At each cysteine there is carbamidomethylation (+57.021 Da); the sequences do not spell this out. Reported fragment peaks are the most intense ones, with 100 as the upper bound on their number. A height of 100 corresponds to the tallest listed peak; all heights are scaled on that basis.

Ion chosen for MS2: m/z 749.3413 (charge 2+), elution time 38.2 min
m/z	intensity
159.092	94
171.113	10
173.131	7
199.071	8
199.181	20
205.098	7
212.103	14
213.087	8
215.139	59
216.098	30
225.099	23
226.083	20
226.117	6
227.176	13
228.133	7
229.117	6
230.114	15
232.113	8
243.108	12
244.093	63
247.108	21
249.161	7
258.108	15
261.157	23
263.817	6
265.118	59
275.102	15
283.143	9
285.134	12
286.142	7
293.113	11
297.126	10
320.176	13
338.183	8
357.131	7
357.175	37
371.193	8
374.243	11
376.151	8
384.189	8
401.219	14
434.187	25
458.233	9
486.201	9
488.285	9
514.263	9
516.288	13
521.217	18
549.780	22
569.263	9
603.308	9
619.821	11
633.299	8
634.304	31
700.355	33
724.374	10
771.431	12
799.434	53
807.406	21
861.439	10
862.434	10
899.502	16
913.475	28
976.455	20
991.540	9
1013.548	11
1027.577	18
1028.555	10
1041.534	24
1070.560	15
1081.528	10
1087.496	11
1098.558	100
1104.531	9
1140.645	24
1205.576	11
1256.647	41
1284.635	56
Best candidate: EYTQDNILSHFM 99%
Mods: none
Mass error: +5.0 ppm
Backbone bonds with an ion: 8 of 11
Precursor neutral mass: 1496.668 Da
Stretches of unproven order: E1-Y2, N6-I7, F11-M12
Fragment assignments:
  265.118 a2
  634.304 y5
  434.187 y3
  976.455 y8
  521.217 y4
  275.102 b2-18
  293.113 b2
  1205.576 y10
  1087.496 y9-17
  297.126 y2
  861.439 y7
  1104.531 y9
  376.151 b3-18

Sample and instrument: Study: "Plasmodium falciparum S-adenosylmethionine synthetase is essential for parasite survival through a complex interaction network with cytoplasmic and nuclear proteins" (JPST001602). Digest: trypsin. The fragments were produced by HCD.